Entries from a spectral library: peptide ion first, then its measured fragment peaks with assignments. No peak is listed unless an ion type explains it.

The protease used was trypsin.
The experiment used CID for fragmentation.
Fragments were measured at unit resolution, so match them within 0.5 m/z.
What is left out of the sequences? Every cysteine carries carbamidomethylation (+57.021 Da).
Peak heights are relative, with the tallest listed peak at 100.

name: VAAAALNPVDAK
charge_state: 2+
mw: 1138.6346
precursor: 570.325
mz: [218.11, 242.04, 285.09, 313.04, 333.05, 384.07, 485.46, 497.17, 498.09, 529.11, 530.12, 611.18, 612.28, 643.08, 644.12, 756.13, 757.09, 827.22, 828.16, 898.21, 993.33]
height: [11, 19, 26, 39, 17, 42, 53, 72, 17, 80, 17, 25, 8, 100, 51, 79, 33, 59, 38, 24, 11]
assignment: ["y2", "b3", "a4", "b4", "y3", "b5", "y10(2+)", "b6", "b6 13C", "y5", "y5 13C", "b7", "b7 13C", "y6", "y6 13C", "y7", "y7 13C", "y8", "y8 13C", "y9", "b11"]
P(correct): 99%

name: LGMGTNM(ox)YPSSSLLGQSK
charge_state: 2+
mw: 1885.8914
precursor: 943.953
mz: [419.11, 532.08, 645.30, 704.08, 714.23, 721.07, 732.32, 819.10, 858.71, 866.12, 887.33, 906.13, 1003.27, 1004.22, 1166.28, 1167.28, 1313.30]
height: [21, 20, 10, 10, 8, 8, 14, 10, 21, 21, 12, 18, 100, 71, 27, 18, 8]
assignment: ["y4", "y5", "y6", "b7-NH3", "y7-H2O or y13(2+)", "b7", "y7", "y8", "y16(2+)", "b8-H2O", "y17(2+)", "y9", "y10", "y10 13C", "y11", "y11 13C", "y12"]
P(correct): 95%